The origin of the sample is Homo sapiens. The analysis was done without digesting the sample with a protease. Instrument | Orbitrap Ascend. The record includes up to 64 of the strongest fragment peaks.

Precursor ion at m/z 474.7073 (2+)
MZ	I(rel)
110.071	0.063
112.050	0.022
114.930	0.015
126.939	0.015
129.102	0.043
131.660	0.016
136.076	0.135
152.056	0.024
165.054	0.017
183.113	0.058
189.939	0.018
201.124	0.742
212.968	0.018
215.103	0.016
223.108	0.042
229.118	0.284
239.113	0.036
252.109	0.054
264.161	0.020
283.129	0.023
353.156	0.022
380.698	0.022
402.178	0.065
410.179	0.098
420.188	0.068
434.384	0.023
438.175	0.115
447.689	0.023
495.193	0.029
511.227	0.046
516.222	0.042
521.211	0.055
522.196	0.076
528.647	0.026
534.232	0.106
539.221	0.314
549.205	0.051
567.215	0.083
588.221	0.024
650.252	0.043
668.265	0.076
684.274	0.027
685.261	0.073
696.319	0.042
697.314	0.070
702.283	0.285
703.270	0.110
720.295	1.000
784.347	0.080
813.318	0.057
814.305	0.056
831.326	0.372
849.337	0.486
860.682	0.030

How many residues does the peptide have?
Its length is 8 residues.

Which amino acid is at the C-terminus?
Residue: tyrosine (Y).

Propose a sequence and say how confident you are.
* VEGENHTY	confident

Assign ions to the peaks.
immonium H 110.071 | immonium Y 136.076 | a2 201.124 | b2 229.118 | internal-HT 239.113 | internal-NH 252.109 | y2 283.129 | internal-NHT 353.156 | y3-18 402.178 | y3 420.188 | internal-GENH 438.175 | y4-18 516.222 | y4 534.232 | y6-18 702.283 | y6-17 703.270 | y6 720.295 | y7-18 831.326 | y7 849.337